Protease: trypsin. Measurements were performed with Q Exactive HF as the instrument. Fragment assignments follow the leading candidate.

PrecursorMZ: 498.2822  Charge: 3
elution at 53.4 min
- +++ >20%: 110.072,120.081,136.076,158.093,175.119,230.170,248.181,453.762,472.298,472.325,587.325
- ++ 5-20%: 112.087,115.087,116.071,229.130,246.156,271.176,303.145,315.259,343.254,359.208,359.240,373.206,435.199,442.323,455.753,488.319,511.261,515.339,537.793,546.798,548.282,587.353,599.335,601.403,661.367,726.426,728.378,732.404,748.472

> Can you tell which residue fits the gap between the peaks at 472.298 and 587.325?
The gap comes to 115.027. The residue that fits is aspartate (D), residue mass 115.027.

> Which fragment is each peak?
175.119: y(1) +R
246.156: y(2) +A
359.240: y(3) +L
472.325: y(4) +I
587.353: y(5) +D
453.762: y(7)++ +YR
343.254: b(1) +(+229.16)-I
472.298: b(2) +E
587.325: b(3) +D
511.261: b(6)++ +YRD
158.093: y(1)-NH3
229.130: y(2)-NH3
726.426: y(6)-NH3
315.259: a(1)
435.199: int DYR
548.282: int YRDI
112.087: imm(R-NH3)
136.076: imm(Y)
230.170: whole tag

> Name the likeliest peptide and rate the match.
{"(+229.16)-IEDYRDILAR": "almost certain, 99%"}

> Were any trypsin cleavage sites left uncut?
Number missed: 1, directly after R5.

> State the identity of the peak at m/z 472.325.
Peak at m/z 472.325, assigned y(4): the last 4 residues (ILAR), charge 1+.